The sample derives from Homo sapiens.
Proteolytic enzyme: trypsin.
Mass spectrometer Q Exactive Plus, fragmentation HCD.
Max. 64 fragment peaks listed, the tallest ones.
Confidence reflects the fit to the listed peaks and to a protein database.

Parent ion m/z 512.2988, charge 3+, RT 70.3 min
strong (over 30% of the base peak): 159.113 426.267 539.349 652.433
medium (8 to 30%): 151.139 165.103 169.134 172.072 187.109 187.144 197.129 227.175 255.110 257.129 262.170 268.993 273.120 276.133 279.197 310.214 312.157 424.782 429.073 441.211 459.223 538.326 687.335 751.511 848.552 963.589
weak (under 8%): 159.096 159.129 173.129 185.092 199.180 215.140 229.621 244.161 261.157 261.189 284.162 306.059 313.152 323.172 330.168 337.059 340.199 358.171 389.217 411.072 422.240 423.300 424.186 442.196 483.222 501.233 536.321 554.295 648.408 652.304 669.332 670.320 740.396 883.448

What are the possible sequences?
SVGNTIDPVILFQK[Label:2H(4)]
Assignment confidence: high

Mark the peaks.
a_2 (159.113), y_5 (652.433), y_3 (426.267), y_4 (539.349), PV-CO internal (169.134), b_2 (187.109), y_7 (848.552), GNT internal (273.120), PV internal (197.129), TI-CO internal (187.144), y_2 (279.197), FQ internal (276.133), PVI internal (310.214), GNT-H2O internal (255.110), DPV internal (312.157), b_5 (459.223), b_5-H2O (441.211), IL internal (227.175), b_7 (687.335), y_2-NH3 (262.170), y_7(2+) (424.782), GN internal (172.072), y_8 (963.589), y_1 (151.139), y_6 (751.511), b_5-NH3 (442.196), IL-CO internal (199.180), b_7-H2O (669.332), PVIL internal (423.300), TI internal (215.140), y_2-H2O (261.189), TID internal (330.168), b_6-H2O (554.295), b_4 (358.171), LFQ internal (389.217), b_9 (883.448)